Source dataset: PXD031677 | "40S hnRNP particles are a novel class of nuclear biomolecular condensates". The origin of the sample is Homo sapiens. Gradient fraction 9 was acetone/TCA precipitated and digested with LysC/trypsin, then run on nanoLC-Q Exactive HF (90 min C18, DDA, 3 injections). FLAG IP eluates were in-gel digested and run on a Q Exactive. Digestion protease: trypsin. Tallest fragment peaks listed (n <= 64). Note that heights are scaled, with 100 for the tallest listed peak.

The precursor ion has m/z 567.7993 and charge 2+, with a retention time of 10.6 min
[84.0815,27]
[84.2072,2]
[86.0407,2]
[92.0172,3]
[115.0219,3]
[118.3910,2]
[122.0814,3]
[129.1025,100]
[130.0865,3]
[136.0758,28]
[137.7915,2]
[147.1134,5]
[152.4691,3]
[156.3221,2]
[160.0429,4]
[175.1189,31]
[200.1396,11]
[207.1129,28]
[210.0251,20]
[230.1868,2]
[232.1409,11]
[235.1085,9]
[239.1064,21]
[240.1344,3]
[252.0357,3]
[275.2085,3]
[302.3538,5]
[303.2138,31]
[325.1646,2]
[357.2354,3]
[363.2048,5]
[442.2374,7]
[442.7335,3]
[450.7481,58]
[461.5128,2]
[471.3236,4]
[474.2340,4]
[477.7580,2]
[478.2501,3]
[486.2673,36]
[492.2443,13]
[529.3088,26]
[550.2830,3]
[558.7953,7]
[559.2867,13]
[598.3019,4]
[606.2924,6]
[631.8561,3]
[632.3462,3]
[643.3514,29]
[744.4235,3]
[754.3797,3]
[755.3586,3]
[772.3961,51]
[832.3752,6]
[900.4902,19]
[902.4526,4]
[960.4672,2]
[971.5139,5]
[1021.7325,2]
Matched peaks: 175.12 [y1 +R], 303.21 [y2 +K], 529.31 [y4 +PE], 643.35 [y5 +N], 772.40 [y6 +E], 900.49 [y7 +K], 450.75 [y7++], 486.27 [y8++ +A], 235.11 [b2 +YA], 363.20 [b3 +K], 492.24 [b4 +E], 606.29 [b5 +N], 832.38 [b7 +PE], 960.47 [b8 +K], 754.38 [y6-H2O], 442.24 [y7-NH3++], 477.76 [y8-NH3++], 474.23 [b4-H2O], 207.11 [a2], 558.80 [p-H2O++], 559.29 [p-NH3++], 200.14 [int AK], 84.08 [immonium K-NH3], 136.08 [immonium Y]
Interpretation: YAKENPEKR
Confidence: 0.99
Modified residues: none
Elemental formula: C49H79N15O16
Mass error: +1.0 ppm
Taxon: Homo sapiens
Neutral mass: 1133.584 Da
Order taken from the database: P6-E7